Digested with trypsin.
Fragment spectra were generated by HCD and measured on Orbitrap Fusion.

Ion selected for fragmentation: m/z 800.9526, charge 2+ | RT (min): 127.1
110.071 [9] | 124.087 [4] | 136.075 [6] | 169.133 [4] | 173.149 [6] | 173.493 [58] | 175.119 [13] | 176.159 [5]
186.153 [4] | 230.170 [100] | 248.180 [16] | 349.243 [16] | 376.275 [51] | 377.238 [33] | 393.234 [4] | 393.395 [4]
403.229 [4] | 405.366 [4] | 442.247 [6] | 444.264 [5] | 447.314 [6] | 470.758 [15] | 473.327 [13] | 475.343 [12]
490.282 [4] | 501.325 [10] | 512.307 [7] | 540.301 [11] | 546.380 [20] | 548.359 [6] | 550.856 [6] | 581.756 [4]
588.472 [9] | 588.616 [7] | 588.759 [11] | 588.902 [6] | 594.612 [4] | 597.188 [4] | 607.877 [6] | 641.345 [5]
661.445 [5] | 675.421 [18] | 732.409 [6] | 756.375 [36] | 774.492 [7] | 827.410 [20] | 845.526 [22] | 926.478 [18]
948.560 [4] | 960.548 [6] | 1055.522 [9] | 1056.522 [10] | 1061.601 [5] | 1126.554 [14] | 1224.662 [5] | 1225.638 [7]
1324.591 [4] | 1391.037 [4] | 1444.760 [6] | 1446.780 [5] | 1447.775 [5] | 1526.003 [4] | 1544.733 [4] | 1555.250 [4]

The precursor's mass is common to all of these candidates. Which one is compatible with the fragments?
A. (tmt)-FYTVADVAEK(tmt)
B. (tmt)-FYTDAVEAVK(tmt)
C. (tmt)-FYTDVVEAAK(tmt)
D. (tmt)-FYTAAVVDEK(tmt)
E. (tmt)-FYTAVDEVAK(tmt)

Choice B, (tmt)-FYTDAVEAVK(tmt). Matched b and y ions: 10 for A, 17 for B, 11 for C, 8 for D and 13 for E.

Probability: 99%
Peak annotations: 136.08 is imm. Y | 230.17 is tag ion | 349.24 is a1+ | 376.28 is y1+ | 377.24 is b1+ | 475.34 is y2+ | 512.31 is a2+ | 540.30 is b2+ | 546.38 is y3+ | 641.35 is b3+ | 675.42 is y4+ | 756.38 is b4+ | 774.49 is y5+ | 827.41 is b5+ | 845.53 is y6+ | 926.48 is b6+ | 960.55 is y7+ | 1055.52 is b7+ | 1056.52 is b7+ iso1 | 1061.60 is y8+ | 1126.55 is b8+ | 1224.66 is y9+